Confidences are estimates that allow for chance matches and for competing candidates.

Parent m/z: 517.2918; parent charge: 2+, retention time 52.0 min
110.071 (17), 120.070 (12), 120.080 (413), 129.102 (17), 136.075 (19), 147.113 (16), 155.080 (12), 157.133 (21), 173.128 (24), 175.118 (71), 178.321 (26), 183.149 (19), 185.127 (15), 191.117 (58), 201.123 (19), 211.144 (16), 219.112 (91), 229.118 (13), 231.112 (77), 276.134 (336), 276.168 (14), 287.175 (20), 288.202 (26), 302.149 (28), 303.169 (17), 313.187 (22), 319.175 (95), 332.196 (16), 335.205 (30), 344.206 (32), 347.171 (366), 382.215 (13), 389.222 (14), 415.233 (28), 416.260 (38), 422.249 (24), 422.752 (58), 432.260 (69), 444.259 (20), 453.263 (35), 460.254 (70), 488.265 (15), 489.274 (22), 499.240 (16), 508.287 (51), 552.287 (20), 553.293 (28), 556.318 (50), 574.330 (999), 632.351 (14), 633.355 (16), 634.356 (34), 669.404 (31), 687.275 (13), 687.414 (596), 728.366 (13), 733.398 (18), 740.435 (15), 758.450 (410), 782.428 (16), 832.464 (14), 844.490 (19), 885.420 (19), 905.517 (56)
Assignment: GAFAIGTQIR
Certainty: very high, 99%
Alternative assignments: none close
Mods: none | Chemical formula: C46H76N14O13 | Theoretical neutral mass: 1032.5716 Da | Precursor error: -2.5 ppm | Intensity explained: 84% | Bond coverage: 7 of 9 | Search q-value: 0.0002 | Stretches of unproven order: G1-A2, G6-T7
Marked peaks: imm(F) = 120.080 | internal-AI-28 = 157.133 | y1 = 175.118 | internal-AI = 185.127 | internal-AF-28 = 191.117 | internal-AF = 219.112 | b3 = 276.134 | y2 = 288.202 | a4 = 319.175 | internal-FAI = 332.196 | y6-18(2+) = 335.205 | y6(2+) = 344.206 | b4 = 347.171 | y3 = 416.260 | a5 = 432.260 | y8-18(2+) = 444.259 | y8(2+) = 453.263 | b5 = 460.254 | precursor-18(2+) = 508.287 | y5-18 = 556.318 | y5 = 574.330 | y6-18 = 669.404 | y6 = 687.414 | b8-18 = 728.366 | y7-18 = 740.435 | y7 = 758.450 | y8 = 905.517

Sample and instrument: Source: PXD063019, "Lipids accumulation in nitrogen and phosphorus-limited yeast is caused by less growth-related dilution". The study covers Yarrowia lipolytica and Rhodotorula toruloides. Sample details: strain: IFO0880; material: cells; method: label-free data-dependent acquisition, Orbitrap Fusion Lumos. Digestion: trypsin. The method of fragmentation was HCD.